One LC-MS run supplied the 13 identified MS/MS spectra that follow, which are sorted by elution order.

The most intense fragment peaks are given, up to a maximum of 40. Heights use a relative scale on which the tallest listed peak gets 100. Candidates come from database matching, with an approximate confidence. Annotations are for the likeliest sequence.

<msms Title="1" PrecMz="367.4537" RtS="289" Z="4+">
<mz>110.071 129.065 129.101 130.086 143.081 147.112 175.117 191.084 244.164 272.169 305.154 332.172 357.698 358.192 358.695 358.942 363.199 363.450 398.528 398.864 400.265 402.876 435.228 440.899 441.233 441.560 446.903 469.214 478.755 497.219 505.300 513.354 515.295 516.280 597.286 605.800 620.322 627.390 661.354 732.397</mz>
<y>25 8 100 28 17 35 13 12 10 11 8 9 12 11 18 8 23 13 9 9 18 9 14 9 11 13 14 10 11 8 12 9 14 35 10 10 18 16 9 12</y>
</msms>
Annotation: 147.112 = y1 +K | 244.164 = y2 +P | 400.265 = y3 +R | 513.354 = y4 +L | 627.390 = y5 +N | 605.800 = y10^2 | 446.903 = y11^3 +K | 129.101 = b2^2 +KK | 440.899 = b11^3 | 130.086 = y1-NH3 | 597.286 = y10-NH3^2 | 469.214 = b8-NH3^2 | 363.199 = prec-NH3^4 | 110.071 = imm. H | 363.450 = prec-NH3^4+i | 441.233 = b11^3+i
Match: KKC[+71.0371]GHTNNLRPK, probable

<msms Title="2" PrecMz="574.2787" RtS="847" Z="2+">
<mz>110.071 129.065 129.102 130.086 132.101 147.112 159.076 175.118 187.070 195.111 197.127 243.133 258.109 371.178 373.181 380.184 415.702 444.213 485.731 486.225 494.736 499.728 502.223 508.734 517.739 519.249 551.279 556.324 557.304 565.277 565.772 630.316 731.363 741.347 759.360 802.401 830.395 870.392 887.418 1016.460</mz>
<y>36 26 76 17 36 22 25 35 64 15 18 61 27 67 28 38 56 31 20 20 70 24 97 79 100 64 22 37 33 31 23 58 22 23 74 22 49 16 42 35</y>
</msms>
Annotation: 132.101 = y1 +I | 373.181 = b3 +RSE | 502.223 = b4 +E | 630.316 = b5 +K | 759.360 = b6 +E | 380.184 = b6^2 | 830.395 = b7 +A | 415.702 = b7^2 | 887.418 = b8 +G | 444.213 = b8^2 | 1016.460 = b9 +E | 508.734 = b9^2 | 243.133 = y2-H2O | 741.347 = b6-H2O | 371.178 = b6-H2O^2 | 870.392 = b8-NH3 | 499.728 = b9-H2O^2 | 731.363 = a6 | 802.401 = a7 | 565.277 = prec-H2O^2 | 565.772 = prec-NH3^2 | 129.065 = internal AG | 159.076 = internal GE-CO | 187.070 = internal GE | 258.109 = internal EAG
Match: RSEEKEAGEI, secure

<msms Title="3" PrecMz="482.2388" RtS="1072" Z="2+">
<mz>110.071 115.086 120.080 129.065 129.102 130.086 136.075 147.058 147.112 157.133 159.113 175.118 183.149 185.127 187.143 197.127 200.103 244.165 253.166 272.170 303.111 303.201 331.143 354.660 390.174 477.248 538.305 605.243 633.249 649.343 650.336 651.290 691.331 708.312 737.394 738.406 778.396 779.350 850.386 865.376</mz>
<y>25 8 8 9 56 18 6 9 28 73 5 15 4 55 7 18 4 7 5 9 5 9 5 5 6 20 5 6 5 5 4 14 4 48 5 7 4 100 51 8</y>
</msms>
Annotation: 147.112 = y1 +K | 303.201 = y3 +GV | 477.248 = y4 +C[+71.0371] | 651.290 = y5 +C[+71.0371] | 708.312 = y6 +G | 354.660 = y6^2 | 779.350 = y7 +A | 390.174 = y7^2 | 850.386 = y8 +A | 185.127 = b2 +LA | 129.102 = y1-H2O | 130.086 = y1-NH3 | 157.133 = a2 | 129.065 = internal AG | 200.103 = internal AAG | 303.111 = internal AGC[+71.0371] | 331.143 = internal C[+71.0371]GV
Match: LAAGC[+71.0371]C[+71.0371]GVK, probable

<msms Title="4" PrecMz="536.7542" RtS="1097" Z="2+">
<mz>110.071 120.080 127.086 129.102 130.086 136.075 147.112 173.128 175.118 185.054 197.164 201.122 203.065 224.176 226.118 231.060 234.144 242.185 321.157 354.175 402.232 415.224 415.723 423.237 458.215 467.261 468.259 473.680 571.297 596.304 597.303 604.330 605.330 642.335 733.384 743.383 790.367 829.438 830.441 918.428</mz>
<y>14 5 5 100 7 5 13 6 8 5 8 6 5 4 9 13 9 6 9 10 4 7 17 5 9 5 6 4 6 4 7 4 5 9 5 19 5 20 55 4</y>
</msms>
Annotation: 147.112 = y1 +K | 321.157 = y2 +C[+71.0371] | 458.215 = y3 +H | 571.297 = y4 +L | 642.335 = y5 +A | 743.383 = y6 +T | 231.060 = b2 +DD | 129.102 = y1-H2O | 130.086 = y1-NH3 | 203.065 = a2 | 110.071 = imm. H
Match: DDVTALHC[+71.0371]K, probable

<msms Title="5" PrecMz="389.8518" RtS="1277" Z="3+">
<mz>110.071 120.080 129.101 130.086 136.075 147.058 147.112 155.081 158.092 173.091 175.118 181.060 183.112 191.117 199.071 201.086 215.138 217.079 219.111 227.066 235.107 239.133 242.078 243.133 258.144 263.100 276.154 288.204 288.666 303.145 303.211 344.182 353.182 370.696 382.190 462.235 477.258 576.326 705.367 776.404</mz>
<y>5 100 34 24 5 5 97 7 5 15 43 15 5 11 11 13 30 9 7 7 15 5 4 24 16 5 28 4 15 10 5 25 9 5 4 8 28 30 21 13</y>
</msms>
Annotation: 175.118 = y1 +R | 303.211 = y2 +K | 477.258 = y3 +C[+71.0371] | 239.133 = y3^2 | 576.326 = y4 +V | 288.666 = y4^2 | 705.367 = y5 +E | 776.404 = y6 +A | 462.235 = y7^2 +F | 158.092 = y1-NH3 | 344.182 = y5-H2O^2 | 227.066 = b2-H2O | 217.079 = a2 | 173.091 = internal AE-CO | 191.117 = internal FA-CO | 201.086 = internal AE | 219.111 = internal FA | 235.107 = internal DF-CO | 263.100 = internal DF | 303.145 = internal C[+71.0371]K | 120.080 = imm. F
Match: EDFAEVC[+71.0371]KR, probable

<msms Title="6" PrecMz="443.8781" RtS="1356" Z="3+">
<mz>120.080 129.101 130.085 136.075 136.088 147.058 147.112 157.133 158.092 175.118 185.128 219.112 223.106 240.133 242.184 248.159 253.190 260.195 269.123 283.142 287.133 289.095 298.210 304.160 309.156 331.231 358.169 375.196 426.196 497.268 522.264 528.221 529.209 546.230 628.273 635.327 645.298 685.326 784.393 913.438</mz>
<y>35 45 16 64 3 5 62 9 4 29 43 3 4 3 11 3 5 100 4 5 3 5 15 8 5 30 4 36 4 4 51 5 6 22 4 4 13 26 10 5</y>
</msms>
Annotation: 175.118 = y1 +R | 304.160 = y2 +E | 375.196 = y3 +A | 522.264 = y4 +F | 685.326 = y5 +Y | 784.393 = y6 +V | 913.438 = y7 +E | 289.095 = b2 +C[+71.0371]N | 546.230 = b4 +KE | 645.298 = b5 +V | 158.092 = y1-NH3 | 287.133 = y2-NH3 | 358.169 = y3-NH3 | 528.221 = b4-H2O | 529.209 = b4-NH3 | 628.273 = b5-NH3 | 147.058 = a1 | 219.112 = internal FA | 120.080 = imm. F | 136.075 = imm. Y
Match: C[+71.0371]NKEVYFAER, probable

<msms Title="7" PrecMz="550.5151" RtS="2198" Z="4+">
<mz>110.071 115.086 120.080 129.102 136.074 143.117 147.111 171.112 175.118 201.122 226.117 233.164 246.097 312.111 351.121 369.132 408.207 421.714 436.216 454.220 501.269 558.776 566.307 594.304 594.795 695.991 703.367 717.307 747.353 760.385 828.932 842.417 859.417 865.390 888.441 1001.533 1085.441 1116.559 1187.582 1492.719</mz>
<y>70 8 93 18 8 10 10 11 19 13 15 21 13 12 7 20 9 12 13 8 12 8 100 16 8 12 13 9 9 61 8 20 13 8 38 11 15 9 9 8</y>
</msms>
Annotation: 175.118 = y1 +R | 566.307 = y4 +PFF | 703.367 = y5 +H | 760.385 = y6 +G | 888.441 = y7 +Q | 1001.533 = y8 +I | 501.269 = y8^2 | 1116.559 = y9 +D | 558.776 = y9^2 | 1187.582 = y10 +A | 594.304 = y10^2 | 1492.719 = y13 +TGF | 859.417 = y15^2 +PQ | 695.991 = y18^3 +GC[+71.0371]H | 171.112 = b2 +LG | 865.390 = b8 | 436.216 = y7-NH3^2 | 143.117 = a2 | 226.117 = internal PQ | 312.111 = internal C[+71.0371]H | 369.132 = internal GC[+71.0371]H | 110.071 = imm. H | 120.080 = imm. F
Match: LGC[+71.0371]HPQTGFADIQGHPFFR, probable

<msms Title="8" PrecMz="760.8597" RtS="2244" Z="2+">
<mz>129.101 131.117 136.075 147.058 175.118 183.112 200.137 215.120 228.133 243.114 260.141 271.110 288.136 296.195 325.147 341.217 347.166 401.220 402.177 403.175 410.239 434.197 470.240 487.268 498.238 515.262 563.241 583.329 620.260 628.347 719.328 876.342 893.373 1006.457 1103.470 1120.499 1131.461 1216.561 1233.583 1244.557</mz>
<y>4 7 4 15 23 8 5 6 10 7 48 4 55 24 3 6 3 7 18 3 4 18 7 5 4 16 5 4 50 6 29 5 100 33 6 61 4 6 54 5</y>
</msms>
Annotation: 175.118 = y1 +R | 347.166 = y3 +GD | 434.197 = y4 +S | 563.241 = y5 +E | 620.260 = y6 +G | 719.328 = y7 +V | 893.373 = y8 +C[+71.0371] | 1006.457 = y9 +I | 1120.499 = y10 +N | 1233.583 = y11 +L | 288.136 = b2 +LC[+71.0371] | 401.220 = b3 +L | 515.262 = b4 +N | 628.347 = b5 +I | 876.342 = y8-NH3 | 1103.470 = y10-NH3 | 1216.561 = y11-NH3 | 498.238 = b4-NH3 | 260.141 = a2 | 487.268 = a4 | 200.137 = internal LN-CO | 228.133 = internal LN | 341.217 = internal LNI | 402.177 = internal C[+71.0371]LN
Match: LC[+71.0371]LNIC[+71.0371]VGESGDR, probable

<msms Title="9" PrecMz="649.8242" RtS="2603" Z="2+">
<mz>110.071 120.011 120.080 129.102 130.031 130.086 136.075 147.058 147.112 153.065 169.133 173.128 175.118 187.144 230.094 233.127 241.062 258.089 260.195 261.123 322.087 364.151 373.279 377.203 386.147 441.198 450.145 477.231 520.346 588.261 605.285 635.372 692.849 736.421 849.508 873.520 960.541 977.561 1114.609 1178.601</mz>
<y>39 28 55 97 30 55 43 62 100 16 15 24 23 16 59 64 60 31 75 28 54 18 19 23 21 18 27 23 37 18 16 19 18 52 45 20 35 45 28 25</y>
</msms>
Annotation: 147.112 = y1 +K | 260.195 = y2 +L | 373.279 = y3 +I | 520.346 = y4 +F | 635.372 = y5 +D | 736.421 = y6 +T | 849.508 = y7 +L | 977.561 = y8 +Q | 322.087 = b2 +C[+71.0371]M[+15.9949] | 450.145 = b3 +Q | 129.102 = y1-H2O | 130.086 = y1-NH3 | 960.541 = y8-NH3 | 258.089 = b2-CH4SO | 386.147 = b3-CH4SO | 147.058 = a1 | 364.151 = internal TDF | 477.231 = internal LTDF | 120.080 = imm. F
Match: C[+71.0371]M[+15.9949]QLTDFILK, probable

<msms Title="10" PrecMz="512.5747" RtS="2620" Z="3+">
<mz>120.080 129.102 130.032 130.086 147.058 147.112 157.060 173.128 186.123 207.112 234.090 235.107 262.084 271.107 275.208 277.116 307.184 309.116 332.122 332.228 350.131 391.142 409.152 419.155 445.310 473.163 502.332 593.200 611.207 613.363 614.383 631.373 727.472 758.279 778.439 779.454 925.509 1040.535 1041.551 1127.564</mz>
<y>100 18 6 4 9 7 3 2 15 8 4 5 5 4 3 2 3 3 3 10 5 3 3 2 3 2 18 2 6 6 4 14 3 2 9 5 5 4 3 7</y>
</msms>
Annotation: 147.112 = y1 +K | 275.208 = y2 +K | 332.228 = y3 +G | 445.310 = y4 +I | 502.332 = y5 +G | 631.373 = y6 +E | 778.439 = y7 +F | 925.509 = y8 +F | 1040.535 = y9 +D | 1127.564 = y10 +S | 262.084 = b2 +C[+71.0371]S | 409.152 = b3 +F | 611.207 = b5 +SD | 758.279 = b6 +F | 129.102 = y1-H2O | 130.086 = y1-NH3 | 613.363 = y6-H2O | 307.184 = y6-H2O^2 | 391.142 = b3-H2O | 593.200 = b5-H2O | 147.058 = a1 | 234.090 = a2 | 186.123 = internal GK | 207.112 = internal SF-CO | 235.107 = internal SF | 277.116 = internal FE | 332.122 = internal FSD-H2O | 350.131 = internal FSD | 120.080 = imm. F
Match: C[+71.0371]SFSDFFEGIGKK, probable

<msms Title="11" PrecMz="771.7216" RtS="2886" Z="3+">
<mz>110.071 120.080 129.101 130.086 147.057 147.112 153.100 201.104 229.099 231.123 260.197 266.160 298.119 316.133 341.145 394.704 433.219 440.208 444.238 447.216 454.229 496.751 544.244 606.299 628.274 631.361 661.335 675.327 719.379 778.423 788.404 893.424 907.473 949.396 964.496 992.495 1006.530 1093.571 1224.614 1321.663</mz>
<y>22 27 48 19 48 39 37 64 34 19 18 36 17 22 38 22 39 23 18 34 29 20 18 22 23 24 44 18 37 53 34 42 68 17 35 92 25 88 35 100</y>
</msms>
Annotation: 147.112 = y1 +K | 260.197 = y2 +L | 631.361 = y5 +EEL | 778.423 = y6 +F | 907.473 = y7 +E | 1006.530 = y8 +V | 1093.571 = y9 +S | 1224.614 = y10 +M | 1321.663 = y11 +P | 661.335 = y11^2 | 266.160 = b2 +KH | 606.299 = b5 +PNE | 719.379 = b6 +I | 893.424 = b7 +C[+71.0371] | 447.216 = b7^2 | 992.495 = b8 +V | 496.751 = b8^2 | 129.101 = y1-H2O | 130.086 = y1-NH3 | 964.496 = a8 | 201.104 = internal PM-CO | 229.099 = internal PM | 298.119 = internal PMS-H2O | 316.133 = internal PMS | 341.145 = internal PNE | 454.229 = internal PNEI | 544.244 = internal PMSVE | 628.274 = internal PNEIC[+71.0371] | 110.071 = imm. H | 120.080 = imm. F
Match: KHPNEIC[+71.0371]VPMSVEFEELLK, probable

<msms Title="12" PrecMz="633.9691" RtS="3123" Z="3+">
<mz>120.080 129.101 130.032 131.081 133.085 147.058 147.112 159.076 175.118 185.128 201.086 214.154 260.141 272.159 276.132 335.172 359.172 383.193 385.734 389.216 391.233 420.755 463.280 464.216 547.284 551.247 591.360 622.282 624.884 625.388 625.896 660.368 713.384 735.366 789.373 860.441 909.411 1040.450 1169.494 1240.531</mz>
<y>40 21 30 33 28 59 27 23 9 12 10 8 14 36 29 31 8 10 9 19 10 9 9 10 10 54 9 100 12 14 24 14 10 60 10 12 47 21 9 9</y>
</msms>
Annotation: 147.112 = y1 +K | 335.172 = y3 +GM | 464.216 = y4 +E | 551.247 = y5 +S | 622.282 = y6 +A | 735.366 = y7 +L | 909.411 = y8 +C[+71.0371] | 1040.450 = y9 +M | 1169.494 = y10 +E | 1240.531 = y11 +A | 159.076 = b2 +SA | 272.159 = b3 +L | 547.284 = b5 +FQ | 660.368 = b6 +L | 860.441 = b8 +AE | 129.101 = y1-H2O | 260.141 = y2-H2O | 131.081 = a2 | 185.128 = internal AL | 201.086 = internal AE | 276.132 = internal FQ | 359.172 = internal C[+71.0371]LA | 389.216 = internal LFQ | 120.080 = imm. F
Match: SALFQLAEMC[+71.0371]LASEGMK, probable

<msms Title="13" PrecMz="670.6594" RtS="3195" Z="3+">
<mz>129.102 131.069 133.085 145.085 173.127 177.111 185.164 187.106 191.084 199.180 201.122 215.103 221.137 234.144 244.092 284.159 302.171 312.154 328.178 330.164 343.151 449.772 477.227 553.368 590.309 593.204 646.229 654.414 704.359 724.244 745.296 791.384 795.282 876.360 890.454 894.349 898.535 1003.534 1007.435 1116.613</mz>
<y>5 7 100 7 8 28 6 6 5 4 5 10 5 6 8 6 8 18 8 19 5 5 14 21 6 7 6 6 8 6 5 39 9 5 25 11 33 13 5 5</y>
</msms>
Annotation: 234.144 = y2 +SK | 477.227 = y4 +NE | 590.309 = y5 +I | 704.359 = y6 +N | 791.384 = y7 +S | 890.454 = y8 +V | 1003.534 = y9 +L | 1116.613 = y10 +L | 593.204 = b5 | 724.244 = b6 +M | 795.282 = b7 +A | 894.349 = b8 +V | 1007.435 = b9 +L | 129.102 = y1-H2O | 191.084 = a2
Match: MSMDQMAVLLVSNINESK, secure

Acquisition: Organism: Homo sapiens. The sample: strain: A549; material: cell lysate immunoprecipitate; extract: anti-FLAG immunoprecipitation. For digestion, trypsin was used. MS2 spectra: HCD, acquired on Orbitrap Exploris 480.